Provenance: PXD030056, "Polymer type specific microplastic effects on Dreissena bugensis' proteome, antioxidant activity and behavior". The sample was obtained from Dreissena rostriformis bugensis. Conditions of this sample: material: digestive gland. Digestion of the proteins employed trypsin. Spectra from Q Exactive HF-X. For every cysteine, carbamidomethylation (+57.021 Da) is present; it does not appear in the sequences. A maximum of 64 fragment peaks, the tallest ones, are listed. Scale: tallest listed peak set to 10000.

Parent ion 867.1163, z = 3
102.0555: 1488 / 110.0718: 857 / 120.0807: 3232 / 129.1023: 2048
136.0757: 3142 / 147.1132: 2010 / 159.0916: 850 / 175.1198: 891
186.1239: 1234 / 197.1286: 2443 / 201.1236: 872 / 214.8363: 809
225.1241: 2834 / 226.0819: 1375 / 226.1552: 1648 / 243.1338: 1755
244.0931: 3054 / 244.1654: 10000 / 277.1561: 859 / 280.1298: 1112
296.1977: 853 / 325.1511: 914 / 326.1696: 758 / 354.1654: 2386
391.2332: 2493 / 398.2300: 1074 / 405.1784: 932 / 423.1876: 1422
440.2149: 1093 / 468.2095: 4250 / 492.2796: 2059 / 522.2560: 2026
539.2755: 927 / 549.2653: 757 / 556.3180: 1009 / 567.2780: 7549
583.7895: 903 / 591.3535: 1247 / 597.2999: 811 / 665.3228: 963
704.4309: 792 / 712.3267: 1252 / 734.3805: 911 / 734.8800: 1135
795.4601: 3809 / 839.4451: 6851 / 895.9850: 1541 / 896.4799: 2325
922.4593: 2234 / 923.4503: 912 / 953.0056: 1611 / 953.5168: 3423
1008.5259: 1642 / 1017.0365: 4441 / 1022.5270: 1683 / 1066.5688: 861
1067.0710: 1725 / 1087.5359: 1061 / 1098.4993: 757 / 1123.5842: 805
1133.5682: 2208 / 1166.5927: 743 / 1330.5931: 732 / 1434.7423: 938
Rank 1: (pyro)-QIENVQNLPIRDDDVYLVTFPK (99%)
Formula: C118H183N29O37 | Precursor error: -2.3 ppm | Matched intensity: 73% | Protein: Sulfotransferase domain-containing protein (DPMN_012681, A0A9D4N6A5) | Measured neutral mass: 2598.327 Da
Marked peaks: 102.0555 (imm. E) | 120.0807 (imm. F) | 129.1023 (y1-H2O) | 136.0757 (imm. Y) | 147.1132 (y1) | 197.1286 (a2) | 201.1236 (internal-VT) | 225.1241 (b2) | 226.0819 (internal-EN-H2O) | 226.1552 (y2-H2O) | 243.1338 (internal-IE) | 244.0931 (internal-EN) | 244.1654 (y2) | 277.1561 (internal-YL) | 326.1696 (a3) | 354.1654 (b3) | 391.2332 (y3) | 440.2149 (a4) | 468.2095 (b4) | 492.2796 (y4) | 549.2653 (b5-H2O) | 567.2780 (b5) | 591.3535 (y5) | 597.2999 (internal-PIRDD) | 704.4309 (y6) | 712.3267 (internal-PIRDDD) | 734.3805 (y12(2+)) | 734.8800 (y12(2+) isotope) | 839.4451 (y14(2+)) | 895.9850 (y15(2+)) | 896.4799 (y15(2+) isotope) | 922.4593 (b8) | 953.0056 (y16(2+)) | 1008.5259 (y17-NH3(2+)) | 1017.0365 (y17(2+)) | 1066.5688 (y18(2+)) | 1067.0710 (y18(2+) isotope) | 1123.5842 (y19(2+))